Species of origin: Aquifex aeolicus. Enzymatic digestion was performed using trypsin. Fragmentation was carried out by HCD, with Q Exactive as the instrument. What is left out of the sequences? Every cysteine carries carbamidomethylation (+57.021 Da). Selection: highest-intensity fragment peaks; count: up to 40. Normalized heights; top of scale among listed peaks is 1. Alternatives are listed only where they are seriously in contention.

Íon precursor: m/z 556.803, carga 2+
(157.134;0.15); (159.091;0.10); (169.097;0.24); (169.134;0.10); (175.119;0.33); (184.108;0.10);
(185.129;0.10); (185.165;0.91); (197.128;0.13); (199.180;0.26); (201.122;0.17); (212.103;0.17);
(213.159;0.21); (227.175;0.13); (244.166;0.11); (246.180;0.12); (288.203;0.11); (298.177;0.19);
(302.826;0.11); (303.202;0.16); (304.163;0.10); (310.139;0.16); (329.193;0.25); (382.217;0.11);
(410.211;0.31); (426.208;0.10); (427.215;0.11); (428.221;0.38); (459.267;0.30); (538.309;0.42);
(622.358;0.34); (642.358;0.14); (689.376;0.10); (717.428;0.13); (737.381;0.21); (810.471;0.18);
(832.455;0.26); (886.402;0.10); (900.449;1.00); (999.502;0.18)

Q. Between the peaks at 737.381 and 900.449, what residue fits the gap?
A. With a residue mass of 163.063, tyrosine (Y) matches the gap of 163.068.

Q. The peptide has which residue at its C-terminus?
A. Residue: lysine (K).

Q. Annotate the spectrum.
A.
| m/z | ion |
|---|---|
| 246.180 | y2 |
| 303.202 | y3 |
| 622.358 | y6 |
| 737.381 | y7 |
| 900.449 | y8 |
| 999.502 | y9 |
| 213.159 | b2 |
| 185.165 | a2 |

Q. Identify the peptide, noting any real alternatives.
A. LVYDYGVGVK
Confidence in the match: very strong, 99%

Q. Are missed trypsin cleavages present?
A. None were missed.

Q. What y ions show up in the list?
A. y2, y3, y6, y7, y8 and y9.